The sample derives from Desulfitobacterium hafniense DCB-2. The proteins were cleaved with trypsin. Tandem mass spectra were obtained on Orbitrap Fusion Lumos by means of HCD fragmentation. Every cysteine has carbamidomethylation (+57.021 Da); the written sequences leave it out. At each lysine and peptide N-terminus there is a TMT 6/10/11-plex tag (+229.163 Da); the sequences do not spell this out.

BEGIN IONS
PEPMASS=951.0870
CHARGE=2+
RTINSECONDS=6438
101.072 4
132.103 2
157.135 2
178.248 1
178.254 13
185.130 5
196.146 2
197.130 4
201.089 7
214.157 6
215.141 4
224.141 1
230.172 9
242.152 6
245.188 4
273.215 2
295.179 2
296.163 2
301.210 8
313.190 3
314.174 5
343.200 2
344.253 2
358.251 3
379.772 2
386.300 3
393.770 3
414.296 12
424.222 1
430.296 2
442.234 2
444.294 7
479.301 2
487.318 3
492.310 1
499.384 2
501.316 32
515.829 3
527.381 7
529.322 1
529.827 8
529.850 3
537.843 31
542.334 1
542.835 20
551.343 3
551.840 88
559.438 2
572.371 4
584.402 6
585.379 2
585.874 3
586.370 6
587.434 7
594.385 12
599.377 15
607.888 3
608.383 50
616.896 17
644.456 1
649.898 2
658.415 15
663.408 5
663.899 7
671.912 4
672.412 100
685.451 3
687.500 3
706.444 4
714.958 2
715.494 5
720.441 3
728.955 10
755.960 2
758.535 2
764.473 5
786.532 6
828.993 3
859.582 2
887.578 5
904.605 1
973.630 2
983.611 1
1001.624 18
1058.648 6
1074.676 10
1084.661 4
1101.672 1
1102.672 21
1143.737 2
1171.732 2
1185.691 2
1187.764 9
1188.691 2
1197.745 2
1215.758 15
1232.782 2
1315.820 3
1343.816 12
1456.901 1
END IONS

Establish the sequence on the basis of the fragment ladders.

The neutral mass of the precursor (m/z 951.0870, 2+) is 1900.159 Da.

From a start of one proton (1.007), the b ions read from the N-terminal end:
b1 587.434: +586.427 = K(+229.16) with the terminal +229.16
b2 644.456: +57.022 = G
b3 715.494: +71.038 = A
b4 786.532: +71.038 = A
b5 887.578: +101.046 = T
b6 1001.624: +114.046 = N
b7 1102.672: +101.048 = T
b8 1215.758: +113.086 = L/I
b9 1343.816: +128.058 = Q
b10 1456.901: +113.085 = L/I
Last b ion to MH+ minus water: 426.26 = a gap of unknown composition

Together the steps give KGAATNTLQL[gap 426.26], with each open stretch written as its mass. L stands for leucine or isoleucine, which have the same mass.

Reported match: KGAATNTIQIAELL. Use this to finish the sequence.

AELL weighs 426.248, for the gap of 426.26.
Peptide mass: 1900.140 Da (calculated).

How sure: 99%
Fragment matches:
  101.072 immonium Q
  132.103 y1
  157.135 int(IA-CO)
  185.130 int(IA)
  197.130 int(TI-H2O)
  201.089 int(AE)
  214.157 int(IQ-CO)
  215.141 int(TI)
  230.172 whole tag
  242.152 int(IQ)
  245.188 y2
  296.163 int(IAE-H2O)
  313.190 int(QIA)
  314.174 int(IAE)
  343.200 int(TIQ)
  442.234 int(QIAE)
  542.835 b7-H2O++
  551.840 b7++
  559.438 a1
  587.434 b1
  599.377 b8-H2O++
  608.383 b8++
  644.456 b2
  663.408 b9-H2O++
  663.899 b9-NH3++
  672.412 b9++
  687.500 a3
  715.494 b3
  720.441 b10-NH3++
  728.955 b10++
  755.960 b11-NH3++
  758.535 a4
  764.473 b11++
  786.532 b4
  828.993 b12++
  859.582 a5
  887.578 b5
  973.630 a6
  983.611 b6-H2O
  1001.624 b6
  1074.676 a7
  1084.661 b7-H2O
  1102.672 b7
  1187.764 a8
  1197.745 b8-H2O
  1215.758 b8
  1315.820 a9
  1343.816 b9
  1456.901 b10